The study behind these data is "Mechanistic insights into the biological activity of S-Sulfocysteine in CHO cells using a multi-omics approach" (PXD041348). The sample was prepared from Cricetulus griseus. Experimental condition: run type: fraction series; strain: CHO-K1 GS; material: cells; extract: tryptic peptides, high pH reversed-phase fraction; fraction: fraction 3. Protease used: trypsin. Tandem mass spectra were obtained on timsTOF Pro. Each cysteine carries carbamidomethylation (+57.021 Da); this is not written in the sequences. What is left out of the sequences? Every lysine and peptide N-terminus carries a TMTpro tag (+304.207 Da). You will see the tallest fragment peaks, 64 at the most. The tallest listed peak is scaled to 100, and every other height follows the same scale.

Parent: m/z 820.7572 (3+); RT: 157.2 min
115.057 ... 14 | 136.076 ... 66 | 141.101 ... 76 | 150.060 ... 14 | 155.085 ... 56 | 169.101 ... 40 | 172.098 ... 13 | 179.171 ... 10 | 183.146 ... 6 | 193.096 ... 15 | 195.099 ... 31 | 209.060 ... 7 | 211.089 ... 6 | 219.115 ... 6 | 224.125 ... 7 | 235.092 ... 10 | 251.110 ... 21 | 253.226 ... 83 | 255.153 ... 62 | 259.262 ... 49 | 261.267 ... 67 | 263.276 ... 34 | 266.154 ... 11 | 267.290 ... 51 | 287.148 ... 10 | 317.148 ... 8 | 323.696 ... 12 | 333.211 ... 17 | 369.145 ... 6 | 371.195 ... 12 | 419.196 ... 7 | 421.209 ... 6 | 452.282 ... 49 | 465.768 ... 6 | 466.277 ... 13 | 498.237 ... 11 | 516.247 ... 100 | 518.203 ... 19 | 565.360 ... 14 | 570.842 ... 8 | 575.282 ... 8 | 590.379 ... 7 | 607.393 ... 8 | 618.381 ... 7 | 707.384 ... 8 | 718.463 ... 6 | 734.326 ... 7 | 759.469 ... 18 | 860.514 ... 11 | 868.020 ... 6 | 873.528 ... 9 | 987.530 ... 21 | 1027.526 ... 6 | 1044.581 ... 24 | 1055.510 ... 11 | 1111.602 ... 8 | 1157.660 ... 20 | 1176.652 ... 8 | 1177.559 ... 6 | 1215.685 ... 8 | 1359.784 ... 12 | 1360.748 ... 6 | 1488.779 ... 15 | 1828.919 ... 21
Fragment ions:
ion	m/z
imm(Y)	136.076
y1	150.060
y2	251.110
y4	419.196
b1	452.282
y5-H2O	498.237
y5	516.247
b4	759.469
b6	873.528
b9	1044.581
b10	1157.660
b13-H2O	1488.779
b17-NH3	1828.919
Suggested sequence: FPPLGGGGGIGYEANPGVPPATM
Assignment confidence: strong
Also possible: nothing close
Monoisotopic mass: 2459.2480 Da
Share of listed intensity explained: 29%
Measured neutral mass: 2459.250 Da
Specificity: one end was not made by the enzyme
Order not fixed by the main ion series: P2-L4, G11-V18, P20-A21